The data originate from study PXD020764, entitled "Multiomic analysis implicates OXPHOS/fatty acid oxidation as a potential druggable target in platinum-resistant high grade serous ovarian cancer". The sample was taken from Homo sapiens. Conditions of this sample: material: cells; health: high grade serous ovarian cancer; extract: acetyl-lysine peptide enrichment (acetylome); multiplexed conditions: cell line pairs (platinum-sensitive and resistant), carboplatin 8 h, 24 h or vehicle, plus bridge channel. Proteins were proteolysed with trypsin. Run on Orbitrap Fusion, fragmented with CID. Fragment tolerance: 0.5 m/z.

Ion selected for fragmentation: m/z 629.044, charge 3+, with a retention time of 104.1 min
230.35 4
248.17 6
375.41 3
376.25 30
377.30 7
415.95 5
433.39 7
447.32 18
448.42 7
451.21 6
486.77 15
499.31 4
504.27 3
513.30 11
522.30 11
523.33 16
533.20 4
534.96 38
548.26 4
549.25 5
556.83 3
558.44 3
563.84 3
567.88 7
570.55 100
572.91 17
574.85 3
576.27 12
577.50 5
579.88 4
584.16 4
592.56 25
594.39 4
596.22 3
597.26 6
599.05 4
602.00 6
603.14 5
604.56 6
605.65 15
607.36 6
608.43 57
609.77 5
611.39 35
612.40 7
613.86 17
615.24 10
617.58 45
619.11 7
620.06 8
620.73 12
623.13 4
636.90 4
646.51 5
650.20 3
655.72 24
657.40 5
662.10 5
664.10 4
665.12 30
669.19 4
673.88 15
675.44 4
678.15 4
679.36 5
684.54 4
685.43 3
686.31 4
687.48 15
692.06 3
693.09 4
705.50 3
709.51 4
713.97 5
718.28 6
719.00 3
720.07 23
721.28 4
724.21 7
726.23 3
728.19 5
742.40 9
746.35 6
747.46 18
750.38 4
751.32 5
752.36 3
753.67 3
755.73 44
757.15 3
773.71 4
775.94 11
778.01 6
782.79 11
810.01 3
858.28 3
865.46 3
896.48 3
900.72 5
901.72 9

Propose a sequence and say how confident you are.
[TMT6plex]-GQVAK[Acetyl]LEAALGEAK[TMT6plex], highly likely, 90%

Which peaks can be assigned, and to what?
y1+ = 376.25; y2+ = 447.32; y3+ = 576.27; b8++ = 534.96; b9++ = 570.55; b11++ = 655.72; b12++ = 720.07; b13++ = 755.73; y1+ M+1 = 377.30; y2+ M+1 = 448.42

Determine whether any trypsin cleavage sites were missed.
No, none.

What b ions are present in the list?
b8, b9, b11, b12 and b13.

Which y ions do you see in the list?
y1, y2 and y3.